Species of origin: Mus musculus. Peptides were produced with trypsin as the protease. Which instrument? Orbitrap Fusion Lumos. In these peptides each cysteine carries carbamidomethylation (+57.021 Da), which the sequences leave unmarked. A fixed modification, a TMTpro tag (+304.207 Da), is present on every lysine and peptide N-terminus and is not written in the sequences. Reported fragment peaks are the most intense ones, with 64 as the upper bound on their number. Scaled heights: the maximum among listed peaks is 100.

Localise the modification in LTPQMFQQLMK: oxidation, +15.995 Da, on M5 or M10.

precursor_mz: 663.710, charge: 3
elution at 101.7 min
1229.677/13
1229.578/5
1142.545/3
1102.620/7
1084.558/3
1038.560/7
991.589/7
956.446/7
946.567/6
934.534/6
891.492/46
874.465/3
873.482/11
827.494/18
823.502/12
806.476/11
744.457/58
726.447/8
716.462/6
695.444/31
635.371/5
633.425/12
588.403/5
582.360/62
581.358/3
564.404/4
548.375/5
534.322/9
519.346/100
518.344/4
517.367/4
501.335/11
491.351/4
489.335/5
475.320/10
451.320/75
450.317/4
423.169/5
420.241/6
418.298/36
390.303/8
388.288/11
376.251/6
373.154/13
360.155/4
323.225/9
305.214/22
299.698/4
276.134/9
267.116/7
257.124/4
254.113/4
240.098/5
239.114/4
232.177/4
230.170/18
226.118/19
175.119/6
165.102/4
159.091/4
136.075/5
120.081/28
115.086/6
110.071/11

The modification must be on M5, not on M10, to fit y2 at 582.360, y3 at 695.444 and b5 at 891.492. The modified residue is M5: LTPQM[Oxidation]FQQLMK.

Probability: 99%
Assignments: 519.35 = b2, 451.32 = y1, 582.36 = y2, 744.46 = b4, 891.49 = b5, 418.30 = b1, 695.44 = y3, 120.08 = imm F, 305.21 = cleaved tag, 226.12 = int. PQ, 827.49 = b5-CH4SO, 373.15 = int. PQM[Oxidation], 823.50 = y4, 501.34 = b2-H2O, 873.48 = b5-H2O, 806.48 = y4-NH3, 276.13 = int. FQ, 390.30 = a1, 726.45 = b4-H2O, 1038.56 = b6, 1102.62 = b7-CH4SO, 716.46 = a4, 934.53 = y5-NH3, 423.17 = int. QM[Oxidation]F, 588.40 = a3, 257.12 = int. QQ, 491.35 = a2, 874.47 = b5-NH3